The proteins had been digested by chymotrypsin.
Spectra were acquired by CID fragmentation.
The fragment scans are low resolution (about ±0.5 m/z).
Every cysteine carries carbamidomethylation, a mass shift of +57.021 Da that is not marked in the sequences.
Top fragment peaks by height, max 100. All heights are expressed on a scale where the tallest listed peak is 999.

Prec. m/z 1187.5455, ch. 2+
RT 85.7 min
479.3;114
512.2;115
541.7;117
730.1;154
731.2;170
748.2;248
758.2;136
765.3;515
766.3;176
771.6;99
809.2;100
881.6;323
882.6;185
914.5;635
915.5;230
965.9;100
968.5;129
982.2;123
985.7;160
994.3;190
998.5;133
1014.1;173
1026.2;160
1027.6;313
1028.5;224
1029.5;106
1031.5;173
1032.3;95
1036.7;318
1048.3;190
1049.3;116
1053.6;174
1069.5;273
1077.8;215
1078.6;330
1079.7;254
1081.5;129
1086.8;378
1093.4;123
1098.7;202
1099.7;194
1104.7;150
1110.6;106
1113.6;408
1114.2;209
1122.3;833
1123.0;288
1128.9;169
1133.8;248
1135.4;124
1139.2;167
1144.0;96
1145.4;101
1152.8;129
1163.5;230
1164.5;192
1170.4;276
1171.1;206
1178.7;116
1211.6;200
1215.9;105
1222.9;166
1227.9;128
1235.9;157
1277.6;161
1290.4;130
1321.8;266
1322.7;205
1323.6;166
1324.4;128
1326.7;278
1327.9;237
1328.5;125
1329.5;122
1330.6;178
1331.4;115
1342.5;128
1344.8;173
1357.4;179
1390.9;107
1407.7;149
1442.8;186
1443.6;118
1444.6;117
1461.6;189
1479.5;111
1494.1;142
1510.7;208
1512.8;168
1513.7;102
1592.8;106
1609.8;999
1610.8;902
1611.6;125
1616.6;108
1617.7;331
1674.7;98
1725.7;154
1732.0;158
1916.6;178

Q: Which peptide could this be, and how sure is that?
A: {"CGNFNGDPADDLALRGGGQAANAL": "confident"}

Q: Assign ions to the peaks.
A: 479.3 [b4] | 765.3 [b7] | 766.3 [b7+i] | 914.5 [y10] | 915.5 [y10+i] | 1027.6 [y11] | 1028.5 [y11+i] | 1048.3 [b10] | 1049.3 [b10+i] | 1086.8 [b22^2] | 1098.7 [y12] | 1122.3 [b23^2] | 1135.4 [a11] | 1145.4 [b11-18] | 1163.5 [b11] | 1164.5 [b11+i] | 1178.7 [p-18^2] | 1211.6 [y13] | 1326.7 [y14] | 1327.9 [y14+i] | 1512.8 [y16] | 1513.7 [y16+i] | 1592.8 [y17-17] | 1609.8 [y17] | 1610.8 [y17+i] | 1616.6 [b15]

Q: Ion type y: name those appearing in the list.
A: y10, y11, y12, y13, y14, y16 and y17.